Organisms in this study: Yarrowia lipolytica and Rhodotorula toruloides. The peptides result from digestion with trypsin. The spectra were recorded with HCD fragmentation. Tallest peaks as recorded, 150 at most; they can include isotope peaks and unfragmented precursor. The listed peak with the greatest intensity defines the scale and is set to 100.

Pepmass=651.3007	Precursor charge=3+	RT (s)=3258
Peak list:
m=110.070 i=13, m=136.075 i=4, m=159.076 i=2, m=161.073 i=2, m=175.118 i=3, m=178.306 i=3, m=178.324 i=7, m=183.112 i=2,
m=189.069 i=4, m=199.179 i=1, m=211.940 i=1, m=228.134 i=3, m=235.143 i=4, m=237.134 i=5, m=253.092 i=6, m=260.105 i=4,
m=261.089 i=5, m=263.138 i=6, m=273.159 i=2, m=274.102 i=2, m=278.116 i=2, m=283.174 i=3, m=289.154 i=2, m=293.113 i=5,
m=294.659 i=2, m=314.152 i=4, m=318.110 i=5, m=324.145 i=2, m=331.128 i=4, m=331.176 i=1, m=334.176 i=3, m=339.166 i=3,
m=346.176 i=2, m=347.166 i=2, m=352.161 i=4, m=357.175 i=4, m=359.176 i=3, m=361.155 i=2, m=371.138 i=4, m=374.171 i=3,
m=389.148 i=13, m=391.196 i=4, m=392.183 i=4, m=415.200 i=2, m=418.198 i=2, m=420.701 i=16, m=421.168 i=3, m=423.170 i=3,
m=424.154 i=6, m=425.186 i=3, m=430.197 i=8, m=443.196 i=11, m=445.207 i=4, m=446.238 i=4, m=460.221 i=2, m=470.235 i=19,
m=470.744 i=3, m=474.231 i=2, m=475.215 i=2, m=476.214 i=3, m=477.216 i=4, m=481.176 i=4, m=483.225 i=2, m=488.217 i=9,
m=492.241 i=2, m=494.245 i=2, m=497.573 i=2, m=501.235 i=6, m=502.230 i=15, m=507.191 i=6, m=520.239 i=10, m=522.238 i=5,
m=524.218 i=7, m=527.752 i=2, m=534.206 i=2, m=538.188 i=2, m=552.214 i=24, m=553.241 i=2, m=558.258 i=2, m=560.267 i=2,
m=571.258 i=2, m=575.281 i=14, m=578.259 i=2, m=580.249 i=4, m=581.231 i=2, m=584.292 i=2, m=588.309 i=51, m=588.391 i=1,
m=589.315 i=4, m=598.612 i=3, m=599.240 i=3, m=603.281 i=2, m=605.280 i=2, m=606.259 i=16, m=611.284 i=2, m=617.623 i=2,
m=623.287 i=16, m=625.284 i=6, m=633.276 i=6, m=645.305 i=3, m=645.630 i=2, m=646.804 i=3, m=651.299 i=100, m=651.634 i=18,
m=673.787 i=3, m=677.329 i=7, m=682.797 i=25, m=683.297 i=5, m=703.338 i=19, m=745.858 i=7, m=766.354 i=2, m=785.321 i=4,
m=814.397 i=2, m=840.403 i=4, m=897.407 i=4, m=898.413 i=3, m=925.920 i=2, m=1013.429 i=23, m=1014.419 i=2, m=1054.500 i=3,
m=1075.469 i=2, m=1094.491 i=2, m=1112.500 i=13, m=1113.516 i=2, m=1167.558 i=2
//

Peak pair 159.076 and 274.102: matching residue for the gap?
The spacing comes out at 115.026. That corresponds to aspartate (D), residue mass 115.027.

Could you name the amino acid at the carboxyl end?
Residue: arginine (R).

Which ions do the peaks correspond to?
mz,ion
175.118,y1+ +R
588.309,y5+
294.659,y5++
703.338,y6+ +D
840.403,y7+ +H
420.701,y7++
470.235,y8++ +V
1054.500,y9+ +D
527.752,y9++
1167.558,y10+ +I
584.292,y10++
677.329,y11++ +W
745.858,y12++ +H
560.267,y14+++ +ST
897.407,y15++ +D
598.612,y15+++
925.920,y16++ +G
159.076,b2+ +TG
274.102,b3+ +D
599.240,b6+ +STH
785.321,b7+ +W
1013.429,b9+ +ID
1112.500,b10+ +V
625.284,b11++ +H
682.797,b12++ +D
474.231,y4-NH3+
575.281,y10-H2O++
581.231,b6-H2O+
1094.491,b10-H2O+
673.787,b12-H2O++
645.305,parent-H2O+++
645.630,parent-NH3+++
651.299,parent+++
237.134,int(VH)
253.092,int(HD)
324.145,int(HW)
352.161,int(DVH)
415.200,int(WID)
110.070,H immonium
589.315,y5+ isotope
651.634,parent+++ isotope
683.297,b12++ isotope

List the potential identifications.
TGDSTHWIDVHDPSTQR
Match probability: 99%